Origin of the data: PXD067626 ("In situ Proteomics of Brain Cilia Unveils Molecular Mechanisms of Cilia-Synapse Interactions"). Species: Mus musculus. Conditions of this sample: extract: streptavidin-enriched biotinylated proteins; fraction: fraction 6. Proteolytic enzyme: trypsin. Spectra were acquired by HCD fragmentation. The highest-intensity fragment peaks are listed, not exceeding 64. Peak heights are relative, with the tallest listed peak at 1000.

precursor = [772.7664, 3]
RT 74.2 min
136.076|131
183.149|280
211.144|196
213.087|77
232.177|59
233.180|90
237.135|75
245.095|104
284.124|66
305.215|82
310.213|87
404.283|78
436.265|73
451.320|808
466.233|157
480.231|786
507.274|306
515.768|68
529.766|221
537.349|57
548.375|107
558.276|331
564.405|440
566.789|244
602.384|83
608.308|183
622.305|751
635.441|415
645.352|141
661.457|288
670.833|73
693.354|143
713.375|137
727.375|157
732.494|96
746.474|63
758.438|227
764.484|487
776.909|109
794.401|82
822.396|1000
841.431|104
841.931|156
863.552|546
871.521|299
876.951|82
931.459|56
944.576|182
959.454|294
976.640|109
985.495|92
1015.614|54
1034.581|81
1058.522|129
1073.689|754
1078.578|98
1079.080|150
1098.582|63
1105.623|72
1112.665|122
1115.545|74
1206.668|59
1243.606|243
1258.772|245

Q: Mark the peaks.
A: {"y1": 451.320, "y2": 564.405, "y3": 635.441, "y4": 764.484, "y5": 863.552, "y6": 976.640, "y7": 1073.689, "y7++": 537.349, "y9": 1258.772, "b2": 507.274, "b3": 693.354, "b4": 822.396, "b5": 959.454, "b5++": 480.231, "b6": 1058.522, "b6++": 529.766, "b7": 1115.545, "b7++": 558.276, "b8": 1243.606, "b8++": 622.305, "b9++": 670.833, "b10++": 727.375, "b11++": 776.909, "b12++": 841.431, "b13++": 876.951, "y4-H2O": 746.474, "a4": 794.401, "a5": 931.459, "PI-CO internal": 183.149, "PI internal": 211.144, "HV internal": 237.135, "PIV internal": 310.213, "tag ion": 305.215, "b12++ isotope": 841.931}

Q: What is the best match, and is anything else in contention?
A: [+304.2071]-SDWEHVGQPIVEALK[+304.2071]
Chance of being right: 99%

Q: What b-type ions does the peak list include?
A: b2, b3, b4, b5, b6, b7, b8, b9, b10, b11, b12 and b13.

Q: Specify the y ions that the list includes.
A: y1, y2, y3, y4, y5, y6, y7 and y9.